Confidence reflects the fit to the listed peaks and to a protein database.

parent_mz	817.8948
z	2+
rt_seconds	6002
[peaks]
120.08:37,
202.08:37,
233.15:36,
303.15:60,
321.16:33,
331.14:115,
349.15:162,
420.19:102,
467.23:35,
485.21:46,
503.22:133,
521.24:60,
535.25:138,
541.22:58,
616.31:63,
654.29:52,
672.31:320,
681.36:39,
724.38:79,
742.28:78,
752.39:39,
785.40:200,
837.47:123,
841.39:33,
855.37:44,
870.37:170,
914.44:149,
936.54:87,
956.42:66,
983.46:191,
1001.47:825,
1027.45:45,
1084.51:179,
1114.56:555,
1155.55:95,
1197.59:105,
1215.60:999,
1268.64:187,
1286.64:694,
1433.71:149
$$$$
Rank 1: GTFSQLSELHC[Carbamidomethyl]DKL (confidence 0.90)
Modified residues: carbamidomethylation on C11
Precursor mass error: -1.2 ppm
Cleavages seen: 6 of 13
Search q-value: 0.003
Protein match: Hemoglobin subunit delta (HBD, P02042)
Location: 84-97
Species: Homo sapiens
Neutral mass: 1633.775 Da
Specificity: one end was not made by the enzyme
Residues whose order the peaks leave open: G1-Q5, C11-L14
Fragment annotation: 535.25 is y4; 672.31 is y5; 785.40 is y6; 914.44 is y7; 1001.47 is y8; 1114.56 is y9; 521.24 is b5; 983.46 is y8-18; 503.22 is b5-18; 616.31 is b6-18; 467.23 is int. SELH; 541.22 is int. HC[Carbamidomethyl]DK; 120.08 is F immonium

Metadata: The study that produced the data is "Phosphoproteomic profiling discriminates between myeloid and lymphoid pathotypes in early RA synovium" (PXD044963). Species of origin: Homo sapiens. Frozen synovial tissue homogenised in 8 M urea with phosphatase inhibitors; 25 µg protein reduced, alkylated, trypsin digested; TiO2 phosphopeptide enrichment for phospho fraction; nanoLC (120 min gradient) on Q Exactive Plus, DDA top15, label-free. Experimental condition: material: synovial tissue biopsy; clinical group: rheumatoid arthritis, myeloid pathotype; treatment: none (treatment-naive); extract: total proteome. Proteolysis was carried out with trypsin.